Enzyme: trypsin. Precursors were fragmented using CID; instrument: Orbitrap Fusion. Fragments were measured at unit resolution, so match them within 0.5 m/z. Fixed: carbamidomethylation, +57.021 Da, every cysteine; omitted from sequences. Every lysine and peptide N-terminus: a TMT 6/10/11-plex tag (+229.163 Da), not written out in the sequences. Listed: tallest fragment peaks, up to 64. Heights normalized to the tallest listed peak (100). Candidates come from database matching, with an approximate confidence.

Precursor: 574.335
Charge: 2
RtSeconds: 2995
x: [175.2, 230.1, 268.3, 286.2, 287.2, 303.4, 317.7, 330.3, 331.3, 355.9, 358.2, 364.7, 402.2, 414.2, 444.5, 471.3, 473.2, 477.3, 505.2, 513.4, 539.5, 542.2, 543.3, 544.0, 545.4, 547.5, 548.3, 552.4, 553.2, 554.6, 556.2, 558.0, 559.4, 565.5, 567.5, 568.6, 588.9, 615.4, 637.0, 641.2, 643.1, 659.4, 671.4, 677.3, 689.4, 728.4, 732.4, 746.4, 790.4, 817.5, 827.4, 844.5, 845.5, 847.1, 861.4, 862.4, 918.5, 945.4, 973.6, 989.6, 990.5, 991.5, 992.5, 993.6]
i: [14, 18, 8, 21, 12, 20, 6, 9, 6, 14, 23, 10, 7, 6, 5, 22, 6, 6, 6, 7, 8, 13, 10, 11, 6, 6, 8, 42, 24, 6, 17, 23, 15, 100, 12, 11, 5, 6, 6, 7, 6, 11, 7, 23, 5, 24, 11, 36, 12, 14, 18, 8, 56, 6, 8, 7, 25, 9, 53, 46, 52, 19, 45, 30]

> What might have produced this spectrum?
GALSTSVQR - 99%

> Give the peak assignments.
175.2 [y1], 402.2 [y3], 677.3 [y6], 790.4 [y7], 861.4 [y8], 287.2 [b1], 358.2 [b2], 659.4 [b5], 746.4 [b6], 845.5 [b7], 973.6 [b8], 286.2 [y2-NH3], 728.4 [b6-H2O], 827.4 [b7-H2O], 817.5 [a7], 330.3 [a2 or y6-H2O++], 471.3 [b3 or y4-H2O], 565.5 [prec-H2O++]